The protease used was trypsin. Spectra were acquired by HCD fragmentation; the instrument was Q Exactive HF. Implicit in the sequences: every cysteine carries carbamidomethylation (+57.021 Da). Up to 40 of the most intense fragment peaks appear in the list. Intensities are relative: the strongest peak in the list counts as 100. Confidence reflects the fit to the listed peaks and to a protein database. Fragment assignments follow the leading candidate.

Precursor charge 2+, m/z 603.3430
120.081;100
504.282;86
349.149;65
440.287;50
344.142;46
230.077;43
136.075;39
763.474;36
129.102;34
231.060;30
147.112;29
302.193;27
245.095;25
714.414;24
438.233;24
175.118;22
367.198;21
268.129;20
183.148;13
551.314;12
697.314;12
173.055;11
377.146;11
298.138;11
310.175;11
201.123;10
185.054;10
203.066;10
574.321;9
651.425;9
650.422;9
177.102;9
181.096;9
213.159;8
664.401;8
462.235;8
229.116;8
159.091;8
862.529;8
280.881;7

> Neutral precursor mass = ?
Evaluating 2 × (m/z − 1.00728) gives 1204.671 Da.

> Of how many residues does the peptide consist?
Number of residues: 11.

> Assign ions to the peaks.
y1 at 147.11; y2 at 310.18; y3 at 367.20; y4 at 438.23; y5 at 551.31; y6 at 664.40; y7 at 763.47; y8 at 862.53; b2 at 231.06; b3 at 344.14; y1-H2O at 129.10; a2 at 203.07; immonium Y at 136.08

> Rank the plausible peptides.
1. DDLVVILAGYK, probability 99%

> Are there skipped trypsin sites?
None were missed.